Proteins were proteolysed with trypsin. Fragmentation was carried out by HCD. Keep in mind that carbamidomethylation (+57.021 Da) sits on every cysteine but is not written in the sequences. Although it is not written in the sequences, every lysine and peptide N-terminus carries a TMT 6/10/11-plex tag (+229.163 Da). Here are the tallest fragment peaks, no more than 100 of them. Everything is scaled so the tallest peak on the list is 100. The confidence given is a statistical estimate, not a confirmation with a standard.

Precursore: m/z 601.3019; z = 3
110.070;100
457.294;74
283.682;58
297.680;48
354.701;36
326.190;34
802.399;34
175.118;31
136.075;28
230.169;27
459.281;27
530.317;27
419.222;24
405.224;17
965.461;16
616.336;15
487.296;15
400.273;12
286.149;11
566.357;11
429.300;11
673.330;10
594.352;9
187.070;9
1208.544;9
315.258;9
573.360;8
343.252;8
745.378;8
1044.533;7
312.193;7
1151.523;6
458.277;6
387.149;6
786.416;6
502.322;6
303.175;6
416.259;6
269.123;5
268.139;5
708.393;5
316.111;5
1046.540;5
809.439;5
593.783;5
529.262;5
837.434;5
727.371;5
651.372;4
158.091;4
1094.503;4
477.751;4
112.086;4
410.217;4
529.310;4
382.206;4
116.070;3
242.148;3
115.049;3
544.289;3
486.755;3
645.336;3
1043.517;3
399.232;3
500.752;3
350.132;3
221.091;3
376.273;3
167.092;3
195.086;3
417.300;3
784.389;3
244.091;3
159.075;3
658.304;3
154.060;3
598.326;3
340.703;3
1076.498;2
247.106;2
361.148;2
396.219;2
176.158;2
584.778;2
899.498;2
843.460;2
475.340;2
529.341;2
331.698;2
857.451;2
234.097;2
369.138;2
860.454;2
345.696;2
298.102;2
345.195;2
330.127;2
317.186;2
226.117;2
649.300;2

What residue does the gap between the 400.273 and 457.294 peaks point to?
A residue mass of 57.021, that of glycine (G), matches the observed gap of 57.021.

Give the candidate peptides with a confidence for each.
IGGHGGEYGEEALQR - confident

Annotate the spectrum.
110.070 imm H, 112.086 imm R-17, 115.049 int GG, 136.075 imm Y, 158.091 y1-17, 159.075 int GE-28, 167.092 int GH-28, 175.118 y1, 187.070 int GE, 195.086 int GH, 221.091 int YG, 230.169 whole tag, 242.148 int LQ, 244.091 int GGE, 286.149 y2-17, 297.680 b4^2, 298.102 int GEE-18, 303.175 y2, 315.258 a1, 316.111 int GEE, 317.186 b5-18^2, 326.190 b5^2, 330.127 int EEA, 343.252 b1, 345.696 b6-18^2, 350.132 int GEY, 354.701 b6^2, 387.149 int GEEA, 399.232 y3-17, 400.273 b2, 410.217 b7-18^2, 416.259 y3, 419.222 b7^2, 429.300 a3, 457.294 b3, 487.296 y4, 500.752 b8^2, 529.262 b9^2, 566.357 a4, 584.778 b10-18^2, 593.783 b10^2, 594.352 b4, 598.326 y5-18, 616.336 y5, 649.300 b11-18^2, 651.372 b5, 658.304 b11^2, 708.393 b6, 727.371 y6-18, 745.378 y6, 784.389 y7-18, 802.399 y7, 809.439 a7, 837.434 b7, 965.461 y8, 1076.498 y9-18, 1094.503 y9, 1151.523 y10, 1208.544 y11

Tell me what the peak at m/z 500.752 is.
The ion b8^2 accounts for m/z 500.752: the first 8 residues (IGGHGGEY), charge 2+.

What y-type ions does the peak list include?
y1, y2, y3, y4, y5, y6, y7, y8, y9, y10 and y11.